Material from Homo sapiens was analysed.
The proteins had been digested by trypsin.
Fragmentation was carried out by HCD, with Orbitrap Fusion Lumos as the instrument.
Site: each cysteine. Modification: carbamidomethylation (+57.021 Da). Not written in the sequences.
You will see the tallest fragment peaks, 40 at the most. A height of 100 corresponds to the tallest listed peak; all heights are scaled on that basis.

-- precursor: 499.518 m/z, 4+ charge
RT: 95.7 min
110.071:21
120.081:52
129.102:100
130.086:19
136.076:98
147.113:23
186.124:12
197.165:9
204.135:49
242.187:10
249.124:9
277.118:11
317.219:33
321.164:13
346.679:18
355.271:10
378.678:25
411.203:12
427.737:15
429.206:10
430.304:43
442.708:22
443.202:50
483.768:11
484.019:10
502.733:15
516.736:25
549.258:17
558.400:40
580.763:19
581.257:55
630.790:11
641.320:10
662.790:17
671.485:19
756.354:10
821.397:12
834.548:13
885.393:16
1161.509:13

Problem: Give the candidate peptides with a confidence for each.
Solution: HRVTM[Oxidation]N[Deamidated]EFEYLKLLGK
Probability correct: 0.95

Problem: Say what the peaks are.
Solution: 110.071 is imm. H; 120.081 is imm. F; 129.102 is y1-18; 130.086 is y1-17; 136.076 is imm. Y; 147.113 is y1; 186.124 is y2-18; 204.135 is y2; 242.187 is internal LK; 249.124 is internal EF-28; 277.118 is internal EF; 317.219 is y3; 321.164 is b5^2; 355.271 is internal LKL; 378.678 is b6^2; 430.304 is y4; 443.202 is b7^2; 516.736 is b8^2; 558.400 is y5; 581.257 is b9^2; 641.320 is b5; 662.790 is b10^2; 671.485 is y6; 756.354 is b6; 821.397 is b7-64; 834.548 is y7; 885.393 is b7; 1161.509 is b9

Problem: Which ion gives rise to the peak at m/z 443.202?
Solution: You are looking at b7^2 at m/z 443.202, which corresponds to the first 7 residues (HRVTMNE), charge 2+.

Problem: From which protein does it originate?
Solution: RAC-alpha serine/threonine-protein kinase (AKT1, P31749), residues 143 to 158.

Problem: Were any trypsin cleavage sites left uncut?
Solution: After R2 and K12; 2 in total.